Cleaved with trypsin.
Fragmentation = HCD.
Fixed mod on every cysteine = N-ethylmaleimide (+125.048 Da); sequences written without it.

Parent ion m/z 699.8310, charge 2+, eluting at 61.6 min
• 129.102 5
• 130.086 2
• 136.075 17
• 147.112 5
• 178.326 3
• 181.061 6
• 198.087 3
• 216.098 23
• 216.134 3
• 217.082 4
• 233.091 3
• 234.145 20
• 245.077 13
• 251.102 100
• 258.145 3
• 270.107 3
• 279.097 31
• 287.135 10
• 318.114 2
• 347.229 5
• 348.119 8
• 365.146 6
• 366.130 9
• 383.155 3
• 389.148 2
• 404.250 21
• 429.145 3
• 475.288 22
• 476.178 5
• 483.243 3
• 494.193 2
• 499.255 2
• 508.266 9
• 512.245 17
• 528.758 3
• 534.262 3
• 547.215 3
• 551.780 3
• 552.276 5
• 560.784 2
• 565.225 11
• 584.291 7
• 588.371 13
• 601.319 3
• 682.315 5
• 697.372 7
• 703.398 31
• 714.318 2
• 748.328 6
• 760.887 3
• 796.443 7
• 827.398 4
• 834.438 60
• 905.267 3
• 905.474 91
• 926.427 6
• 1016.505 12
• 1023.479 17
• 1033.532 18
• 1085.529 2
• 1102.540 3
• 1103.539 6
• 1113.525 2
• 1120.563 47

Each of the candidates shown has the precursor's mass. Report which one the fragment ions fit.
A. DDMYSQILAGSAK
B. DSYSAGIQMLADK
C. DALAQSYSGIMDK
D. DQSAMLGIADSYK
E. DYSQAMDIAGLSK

E, i.e. DYSQAMDIAGLSK. The b and y ions that match come to 1 for A, 3 for B, 2 for C, 2 for D and 16 for E.

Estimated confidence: very strong
Ions assigned:
129.102 y1-H2O
130.086 y1-NH3
136.075 immonium Y
147.112 y1
198.087 internal-SQ-H2O
216.098 internal-SQ
216.134 y2-H2O
234.145 y2
251.102 a2
258.145 internal-GLS
279.097 b2
287.135 internal-SQA
318.114 internal-AMD
347.229 y3
348.119 b3-H2O
366.130 b3
404.250 y4
475.288 y5
476.178 b4-H2O
494.193 b4
508.266 y10-H2O++
547.215 b5-H2O
551.780 y11-H2O++
552.276 y11-NH3++
560.784 y11++
565.225 b5
588.371 y6
703.398 y7
834.438 y8
905.474 y9
1016.505 y10-NH3
1033.532 y10
1103.539 y11-NH3
1120.563 y11